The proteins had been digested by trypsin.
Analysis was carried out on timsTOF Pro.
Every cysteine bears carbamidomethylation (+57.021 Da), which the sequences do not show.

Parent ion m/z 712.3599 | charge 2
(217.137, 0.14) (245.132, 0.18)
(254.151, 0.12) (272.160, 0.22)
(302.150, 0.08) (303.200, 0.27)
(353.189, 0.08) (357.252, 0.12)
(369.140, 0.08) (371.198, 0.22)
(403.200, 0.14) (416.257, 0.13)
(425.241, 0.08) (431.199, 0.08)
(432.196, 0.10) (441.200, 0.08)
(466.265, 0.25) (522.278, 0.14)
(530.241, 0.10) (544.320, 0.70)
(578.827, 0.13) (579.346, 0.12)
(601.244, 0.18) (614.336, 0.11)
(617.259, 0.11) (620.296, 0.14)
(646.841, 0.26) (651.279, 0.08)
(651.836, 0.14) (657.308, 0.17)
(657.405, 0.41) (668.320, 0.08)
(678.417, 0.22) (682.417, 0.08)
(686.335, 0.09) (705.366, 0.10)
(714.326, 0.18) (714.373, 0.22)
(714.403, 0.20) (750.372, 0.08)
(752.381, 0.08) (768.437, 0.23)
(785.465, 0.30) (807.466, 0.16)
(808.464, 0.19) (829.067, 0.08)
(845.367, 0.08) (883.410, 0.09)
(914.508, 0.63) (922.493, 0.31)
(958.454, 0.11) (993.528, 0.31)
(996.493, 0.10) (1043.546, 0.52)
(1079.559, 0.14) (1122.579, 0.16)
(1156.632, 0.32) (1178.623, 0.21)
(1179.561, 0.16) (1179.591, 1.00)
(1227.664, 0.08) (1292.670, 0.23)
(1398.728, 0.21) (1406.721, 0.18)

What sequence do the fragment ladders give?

The neutral mass of the precursor (m/z 712.3599, 2+) is 1422.705 Da.

y ions: C-terminus first, starting mass water plus a proton (19.018):
y(n) 303.200: +284.182 = a mass that would fit K + R
y(n) 466.265: +163.065 = Y
y(n) 579.346: +113.081 = L/I
y(n) 678.417: +99.071 = V
y(n) 807.466: +129.049 = E
y(n) 922.493: +115.027 = D
y(n) 993.528: +71.035 = A
y(n) 1122.579: +129.051 = E
y(n) 1179.591: +57.012 = G
y(n) 1292.670: +113.079 = L/I
Last y -> MH+ (whole peptide): 131.04 = M

b series read N-terminus first; origin at a proton (1.007):
b2 245.132: +244.125 = a mass that would fit F + P, or L/I + M
b3 302.150: +57.018 = G
b4 431.199: +129.049 = E
b(n) 617.259: +186.060 = a mass that would fit W, or A + D, or E + G
b(n) 845.367: +228.108 = a mass that would fit D + L/I, or E + V, or M + P
b(n) 958.454: +113.087 = L/I

Reading, N- to C-terminus: MLGEADEVLY[284.182 Da] (unresolved stretches are given as masses). Read L as L or I.

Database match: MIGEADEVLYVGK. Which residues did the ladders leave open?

The gap of 284.182 is VGK, calculated 284.185.
Peptide mass: 1422.706 Da (calculated).

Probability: 0.99
Annotated peaks: 303.200 (y3), 466.265 (y4), 579.346 (y5), 678.417 (y6), 807.466 (y7), 922.493 (y8), 993.528 (y9), 1122.579 (y10), 1179.591 (y11), 1292.670 (y12), 646.841 (y12^2), 245.132 (b2), 302.150 (b3), 431.199 (b4), 617.259 (b6), 845.367 (b8), 958.454 (b9), 217.137 (a2), 403.200 (a4)